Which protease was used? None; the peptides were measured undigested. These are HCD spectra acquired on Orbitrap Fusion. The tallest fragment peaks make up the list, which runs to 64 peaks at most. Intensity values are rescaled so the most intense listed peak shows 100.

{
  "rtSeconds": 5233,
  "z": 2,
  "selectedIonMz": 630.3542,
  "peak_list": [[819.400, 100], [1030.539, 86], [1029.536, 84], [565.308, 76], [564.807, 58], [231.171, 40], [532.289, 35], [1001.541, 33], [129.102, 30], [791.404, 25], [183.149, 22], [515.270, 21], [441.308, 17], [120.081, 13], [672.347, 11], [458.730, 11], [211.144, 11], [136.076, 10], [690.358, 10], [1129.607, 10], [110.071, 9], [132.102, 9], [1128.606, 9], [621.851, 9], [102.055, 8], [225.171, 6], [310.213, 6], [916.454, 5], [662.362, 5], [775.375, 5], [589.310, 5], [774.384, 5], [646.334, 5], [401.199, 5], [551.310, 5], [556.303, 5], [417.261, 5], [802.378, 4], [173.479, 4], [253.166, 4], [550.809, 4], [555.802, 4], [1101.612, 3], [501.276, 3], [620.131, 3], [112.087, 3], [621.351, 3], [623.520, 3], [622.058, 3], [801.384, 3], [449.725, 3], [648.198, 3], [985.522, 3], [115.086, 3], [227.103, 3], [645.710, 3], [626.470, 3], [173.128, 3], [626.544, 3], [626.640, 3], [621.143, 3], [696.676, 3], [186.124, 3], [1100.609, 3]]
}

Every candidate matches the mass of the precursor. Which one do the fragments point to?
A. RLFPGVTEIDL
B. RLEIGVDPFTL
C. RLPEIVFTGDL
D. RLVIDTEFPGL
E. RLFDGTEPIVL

E: RLFDGTEPIVL. Matching b and y ions: 4 for A, 3 for B, 3 for C, 3 for D and 14 for E.

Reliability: 0.99
Fragment matches:
y1 132.102
y2 231.171
y4 441.308
b3 417.261
b4 532.289
b5 589.310
b6 690.358
b7 819.400
b8 916.454
b8^2+ 458.730
b9 1029.536
b9^2+ 515.270
b10 1128.606
b10^2+ 564.807
b2-17 253.166
b6-18 672.347
b7-18 801.384
b7-17 802.378
b7-18^2+ 401.199
b8-18^2+ 449.725
b10-18^2+ 555.802
a6 662.362
a7 791.404
a9 1001.541
a10 1100.609
p-18^2+ 621.351
PI-28 internal 183.149
PI internal 211.144
EP internal 227.103
PIV internal 310.213
imm E 102.055
imm R-17 112.087
imm F 120.081
b10-18^2+ 13C 556.303
b10^2+ 13C 565.308
b9 13C 1030.539
a10 13C 1101.612
b10 13C 1129.607